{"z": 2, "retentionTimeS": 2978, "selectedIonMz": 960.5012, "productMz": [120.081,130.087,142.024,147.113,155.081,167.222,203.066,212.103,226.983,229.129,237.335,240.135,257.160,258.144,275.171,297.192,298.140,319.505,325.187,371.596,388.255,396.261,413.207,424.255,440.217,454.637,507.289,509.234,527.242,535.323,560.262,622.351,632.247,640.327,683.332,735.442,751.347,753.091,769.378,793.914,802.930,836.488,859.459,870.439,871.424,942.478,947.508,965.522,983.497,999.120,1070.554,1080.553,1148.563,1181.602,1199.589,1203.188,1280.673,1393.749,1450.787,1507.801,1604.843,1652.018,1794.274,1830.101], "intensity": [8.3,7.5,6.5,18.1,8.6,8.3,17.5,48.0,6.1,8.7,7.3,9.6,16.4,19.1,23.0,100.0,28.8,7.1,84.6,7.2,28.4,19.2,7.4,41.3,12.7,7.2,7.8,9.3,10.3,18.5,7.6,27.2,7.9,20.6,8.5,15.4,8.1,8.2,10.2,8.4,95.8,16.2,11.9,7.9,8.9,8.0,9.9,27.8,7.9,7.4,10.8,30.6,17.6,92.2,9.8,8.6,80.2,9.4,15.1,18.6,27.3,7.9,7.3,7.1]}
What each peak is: y1 +K = 147.113 | y2 +Q = 275.171 | y3 +I = 388.255 | y4 +F = 535.323 | y5 +S = 622.351 | y6 +L = 735.442 | y7 +T = 836.488 | y8 +E = 965.522 | y9 +D = 1080.553 | y10 +T = 1181.602 | y11 +V = 1280.673 | y12 +I = 1393.749 | y13 +G = 1450.787 | y14 +G = 1507.801 | y15 +P = 1604.843 | y15^2 = 802.930 | y16^2 +L = 859.459 | b2 +DS = 203.066 | b4 +LP = 413.207 | b6 +GG = 527.242 | b7 +I = 640.327 | y1-17 = 130.087 | y2-18 = 257.160 | y2-17 = 258.144 | y8-18 = 947.508 | y15-18^2 = 793.914 | b3-18 = 298.140 | b6-18 = 509.234 | int PG = 155.081 | int PGG = 212.103 | int LPGG = 325.187 | int PGGIV = 424.255 | imm F = 120.081
Shortlist:
1. DSLPGGIVTDETLSFIQK (prob. 99%)
Modified residues: none
Precursor error: -0.5 ppm
Bonds covered: 16 of 17
Neutral mass: 1918.988 Da

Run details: Acquired with HCD fragmentation. No biological sample was used; the peptides were synthesised.